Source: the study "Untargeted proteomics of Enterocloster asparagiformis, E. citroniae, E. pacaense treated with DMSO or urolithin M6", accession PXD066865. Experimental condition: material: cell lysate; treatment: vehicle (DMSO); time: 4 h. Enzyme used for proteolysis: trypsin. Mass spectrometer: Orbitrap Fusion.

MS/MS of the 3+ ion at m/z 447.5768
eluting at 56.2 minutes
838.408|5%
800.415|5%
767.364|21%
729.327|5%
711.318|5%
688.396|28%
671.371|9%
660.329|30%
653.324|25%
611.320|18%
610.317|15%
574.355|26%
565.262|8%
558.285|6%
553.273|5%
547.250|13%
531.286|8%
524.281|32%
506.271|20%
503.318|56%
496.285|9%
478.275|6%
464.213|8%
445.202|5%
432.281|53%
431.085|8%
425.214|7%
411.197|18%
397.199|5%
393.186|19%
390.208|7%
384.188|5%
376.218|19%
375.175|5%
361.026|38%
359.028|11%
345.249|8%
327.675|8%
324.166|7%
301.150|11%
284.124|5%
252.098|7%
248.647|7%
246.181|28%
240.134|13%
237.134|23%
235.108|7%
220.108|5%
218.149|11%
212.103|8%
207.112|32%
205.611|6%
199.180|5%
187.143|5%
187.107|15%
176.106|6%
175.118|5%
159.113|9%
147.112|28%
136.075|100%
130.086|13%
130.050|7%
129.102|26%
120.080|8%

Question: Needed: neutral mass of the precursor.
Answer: 1339.709 Da; that is (m/z − 1.00728) times 3.

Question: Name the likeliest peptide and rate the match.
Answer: VHSSLENAASVVK (99%)

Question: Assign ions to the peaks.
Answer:
  147.112 y(1)
  246.181 y(2)
  345.249 y(3)
  432.281 y(4)
  503.318 y(5)
  574.355 y(6)
  688.396 y(7)
  237.134 b(2)
  324.166 b(3)
  411.197 b(4)
  524.281 b(5)
  653.324 b(6)
  767.364 b(7)
  384.188 b(7)^2
  838.408 b(8)
  129.102 y(1)-18
  130.086 y(1)-17
  671.371 y(7)-17
  800.415 y(8)-17
  393.186 b(4)-18
  506.271 b(5)-18
  496.285 a(5)
  159.113 int(SV-28)
  187.107 int(SV)
  425.214 int(HSSL)

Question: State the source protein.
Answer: AcrB/AcrD/AcrF family protein (GPL26_23835, A0AA41FJI3, Enterocloster citroniae), residues 691 to 703 (not unique: other genes encoding it, 2).

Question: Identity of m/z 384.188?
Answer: m/z 384.188 represents b(7)^2, namely the first 7 residues (VHSSLEN), charge 2+.

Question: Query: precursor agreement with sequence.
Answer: Theoretical m/z 447.5771; mass error -0.8 ppm.